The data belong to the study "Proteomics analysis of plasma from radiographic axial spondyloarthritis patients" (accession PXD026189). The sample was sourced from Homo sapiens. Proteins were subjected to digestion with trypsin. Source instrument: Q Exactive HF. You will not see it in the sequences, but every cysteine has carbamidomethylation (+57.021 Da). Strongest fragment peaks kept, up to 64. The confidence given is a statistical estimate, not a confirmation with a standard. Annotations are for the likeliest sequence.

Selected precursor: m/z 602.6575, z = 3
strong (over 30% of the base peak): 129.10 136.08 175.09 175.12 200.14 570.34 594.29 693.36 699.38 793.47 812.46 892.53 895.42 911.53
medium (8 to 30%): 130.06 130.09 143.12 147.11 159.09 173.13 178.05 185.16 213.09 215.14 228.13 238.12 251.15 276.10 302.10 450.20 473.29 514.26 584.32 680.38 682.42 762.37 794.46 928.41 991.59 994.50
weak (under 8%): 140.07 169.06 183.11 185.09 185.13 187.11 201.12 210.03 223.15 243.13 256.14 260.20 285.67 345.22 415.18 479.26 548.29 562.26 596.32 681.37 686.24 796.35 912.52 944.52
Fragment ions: 159.09: imm. W, 175.12: y1, 215.14: int(LE-CO), 223.15: a2, 243.13: int(LE), 251.15: b2, 285.67: y5(2+), 345.22: y3, 473.29: y4, 479.26: b4, 548.29: y9-H2O(2+), 570.34: y5, 594.29: b5, 681.37: y6-H2O, 693.36: b6, 699.38: y6, 794.46: y7-H2O, 812.46: y7, 895.42: b7, 911.53: y8, 994.50: b8
Best hit: HLEVDVW[Oxidation]VIEPQGLR (prob. 0.90)
Elemental formula: C82H128N22O24
Precursor error: +1.9 ppm
Share of listed intensity explained: 47%
Protein match: Inter-alpha-trypsin inhibitor heavy chain H2 (ITIH2, P19823)
Position in protein: 208-222
Protein's organism: Homo sapiens
Order not fixed by the main ion series: H1-L2, E3-V4, G13-L14